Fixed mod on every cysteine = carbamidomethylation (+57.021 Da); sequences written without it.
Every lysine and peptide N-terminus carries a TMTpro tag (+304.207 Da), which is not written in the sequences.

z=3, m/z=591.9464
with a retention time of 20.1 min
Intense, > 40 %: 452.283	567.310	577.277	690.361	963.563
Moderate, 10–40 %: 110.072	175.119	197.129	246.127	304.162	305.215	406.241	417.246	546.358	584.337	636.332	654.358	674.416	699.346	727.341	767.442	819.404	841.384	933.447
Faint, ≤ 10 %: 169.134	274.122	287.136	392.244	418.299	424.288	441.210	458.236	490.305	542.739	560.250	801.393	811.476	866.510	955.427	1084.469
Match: FDCNNEICIER (0.99)
Elemental formula: C67[13C]7H117N19[15N]2O25S2; Calculated mass: 1772.8146 Da; Error: +1.5 ppm; Share of listed intensity explained: 65%; Cleavages seen: 10 of 10; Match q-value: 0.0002; Protein: UMP-CMP kinase (Cmpk1, Q9DBP5); Protein positions: 120-130; Taxon: Mus musculus; Measured neutral mass: 1772.817 Da; Specificity: one end was not made by the enzyme; Residues the ladder does not order: none
Labelled peaks: 175.119 y1 | 246.127 internal IC-CO | 274.122 internal IC | 287.136 y2-NH3 | 304.162 y2 | 305.215 tag ion | 417.246 y3 | 424.288 a1 | 452.283 b1 | 560.250 y4-NH3 | 567.310 b2 | 577.277 y4 | 690.361 y5 | 699.346 a3 | 727.341 b3 | 801.393 y6-H2O | 819.404 y6 | 841.384 b4 | 933.447 y7 | 955.427 b5 | 1084.469 b6

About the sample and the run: Sample: Mus musculus. Experimental condition: multiplex: pooled TMTpro-16plex channels of mixed experimental conditions. Protease for the digest: trypsin. The mass spectrometer used was Orbitrap Eclipse, with HCD as the fragmentation method.